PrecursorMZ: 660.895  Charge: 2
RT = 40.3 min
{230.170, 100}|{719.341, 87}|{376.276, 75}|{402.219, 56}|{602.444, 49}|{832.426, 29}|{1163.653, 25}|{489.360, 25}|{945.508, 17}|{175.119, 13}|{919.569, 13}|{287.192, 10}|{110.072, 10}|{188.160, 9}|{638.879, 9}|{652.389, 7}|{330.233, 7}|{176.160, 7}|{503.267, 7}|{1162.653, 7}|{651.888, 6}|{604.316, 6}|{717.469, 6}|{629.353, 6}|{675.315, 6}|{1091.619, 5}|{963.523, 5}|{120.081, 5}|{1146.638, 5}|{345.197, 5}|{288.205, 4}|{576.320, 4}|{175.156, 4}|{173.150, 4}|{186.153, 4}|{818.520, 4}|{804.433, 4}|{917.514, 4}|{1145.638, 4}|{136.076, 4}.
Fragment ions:
  230.170 whole tag
  719.341 b5
  376.276 y1
  402.219 b2
  602.444 y3
  832.426 b6
  489.360 y2
  945.508 b7
  919.569 y6
  287.192 b1
  652.389 prec-H2O^2+ isotope
  503.267 b3
  651.888 prec-H2O^2+
  604.316 b4
  717.469 y4
  576.320 a4
  818.520 y5
  804.433 a6
  917.514 a7
Suggested sequence: [TMT6plex]-GDTTDLLK[TMT6plex], 99%
Monoisotopic mass: 1319.7702 Da | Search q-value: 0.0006

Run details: This sample is of Mus musculus origin. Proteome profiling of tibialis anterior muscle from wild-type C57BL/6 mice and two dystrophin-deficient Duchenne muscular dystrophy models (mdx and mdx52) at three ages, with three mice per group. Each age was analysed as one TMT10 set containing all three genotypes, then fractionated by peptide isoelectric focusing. The digesting enzyme was trypsin. The instrument in this experiment was Q Exactive; ions were fragmented by HCD.